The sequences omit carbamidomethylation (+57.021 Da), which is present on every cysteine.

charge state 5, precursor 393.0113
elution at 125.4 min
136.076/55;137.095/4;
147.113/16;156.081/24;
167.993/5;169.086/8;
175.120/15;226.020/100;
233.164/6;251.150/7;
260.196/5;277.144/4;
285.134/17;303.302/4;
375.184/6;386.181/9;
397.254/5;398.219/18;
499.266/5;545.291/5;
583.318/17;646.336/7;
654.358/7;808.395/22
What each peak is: y1 at 147.11 | y2 at 260.20 | y3 at 397.25 | y5 at 583.32 | y6 at 654.36 | b3 at 386.18 | b4 at 499.27 | b5 at 646.34 | int FHI at 398.22 | Y immonium at 136.08
Assignment: TFHIFYQLLSGAGEHLK
ID confidence: 0.99
Molecular formula: C93H137N23O24
Error: -0.3 ppm
Matched intensity: 39%
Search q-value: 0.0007
Protein: Myosin-10 (Myh10, Q61879)
Observed mass: 1960.020 Da

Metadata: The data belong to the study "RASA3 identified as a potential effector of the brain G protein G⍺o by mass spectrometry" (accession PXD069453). The sample was taken from Mus musculus. Conditions of this sample: material: whole brain lysate immunoprecipitate; treatment: anti-Gαo IP, GTPγS; dose: 100 µM nucleotide; extract: gel plug in-gel tryptic digest. Digestion of the proteins employed trypsin. Instrument of acquisition: Q Exactive Plus.